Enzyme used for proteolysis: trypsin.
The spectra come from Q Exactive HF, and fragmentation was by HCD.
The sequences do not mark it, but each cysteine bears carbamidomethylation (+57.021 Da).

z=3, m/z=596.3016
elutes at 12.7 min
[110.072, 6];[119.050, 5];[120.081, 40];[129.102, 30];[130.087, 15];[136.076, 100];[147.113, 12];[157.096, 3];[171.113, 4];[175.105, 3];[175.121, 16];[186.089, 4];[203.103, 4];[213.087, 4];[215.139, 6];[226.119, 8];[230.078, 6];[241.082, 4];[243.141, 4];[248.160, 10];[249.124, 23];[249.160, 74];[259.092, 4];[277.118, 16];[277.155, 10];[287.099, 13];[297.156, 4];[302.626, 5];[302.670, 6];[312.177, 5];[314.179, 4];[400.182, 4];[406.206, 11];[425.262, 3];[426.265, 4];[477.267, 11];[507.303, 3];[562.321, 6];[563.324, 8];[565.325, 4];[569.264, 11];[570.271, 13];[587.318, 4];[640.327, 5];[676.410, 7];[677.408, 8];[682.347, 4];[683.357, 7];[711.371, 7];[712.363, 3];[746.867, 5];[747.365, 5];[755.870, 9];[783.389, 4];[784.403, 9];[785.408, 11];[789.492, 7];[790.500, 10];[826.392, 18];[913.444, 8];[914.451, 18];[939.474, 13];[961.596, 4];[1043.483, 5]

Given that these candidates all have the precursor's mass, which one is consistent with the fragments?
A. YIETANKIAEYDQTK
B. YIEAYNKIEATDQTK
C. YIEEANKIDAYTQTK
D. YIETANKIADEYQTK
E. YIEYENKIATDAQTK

Answer C: YIEEANKIDAYTQTK. Looking at matched b and y ions, we get 4 for A, 4 for B, 9 for C, 4 for D and 5 for E.

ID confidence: 99%
Fragment matches: 129.102 (y1-H2O), 130.087 (y1-NH3), 136.076 (Imm-Y), 147.113 (y1), 186.089 (int(AN)), 241.082 (int(EE-H2O)), 248.160 (y2), 249.160 (a2), 259.092 (int(EE)), 277.155 (b2), 314.179 (int(ANK)), 477.267 (y4), 640.327 (y5), 682.347 (y12-H2O 2+), 711.371 (y6), 746.867 (y13-H2O 2+), 747.365 (y13-NH3 2+), 755.870 (y13 2+), 826.392 (y7), 939.474 (y8)